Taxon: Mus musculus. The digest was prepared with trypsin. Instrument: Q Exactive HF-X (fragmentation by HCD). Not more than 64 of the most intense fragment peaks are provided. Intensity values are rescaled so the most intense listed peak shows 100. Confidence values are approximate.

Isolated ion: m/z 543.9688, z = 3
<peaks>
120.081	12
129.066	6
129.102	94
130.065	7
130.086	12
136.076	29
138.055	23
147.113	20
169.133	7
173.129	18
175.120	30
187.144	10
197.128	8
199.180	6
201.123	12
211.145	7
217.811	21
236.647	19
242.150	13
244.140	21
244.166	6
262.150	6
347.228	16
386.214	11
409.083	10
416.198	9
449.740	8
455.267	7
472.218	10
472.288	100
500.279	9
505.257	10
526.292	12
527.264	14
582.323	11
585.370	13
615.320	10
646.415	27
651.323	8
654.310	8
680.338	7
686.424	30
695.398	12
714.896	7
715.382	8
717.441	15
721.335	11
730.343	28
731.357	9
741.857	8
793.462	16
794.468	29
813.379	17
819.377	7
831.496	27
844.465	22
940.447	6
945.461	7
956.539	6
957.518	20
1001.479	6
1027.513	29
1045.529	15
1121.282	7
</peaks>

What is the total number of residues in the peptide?
The peptide is 15 residues long.

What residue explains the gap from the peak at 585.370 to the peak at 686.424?
With a residue mass of 101.048, threonine (T) matches the gap of 101.054.

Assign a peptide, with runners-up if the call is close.
- RTSQAADTLTIPLSR (prob. 99%)

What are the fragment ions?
{"175.120": "y1", "262.150": "y2", "472.288": "y4", "236.647": "y4 2+", "585.370": "y5", "686.424": "y6", "615.320": "b6", "730.343": "b7", "416.198": "b8 2+", "1045.529": "b10", "244.140": "y2-H2O", "455.267": "y4-NH3", "527.264": "b5-NH3", "813.379": "b8-H2O", "1027.513": "b10-H2O"}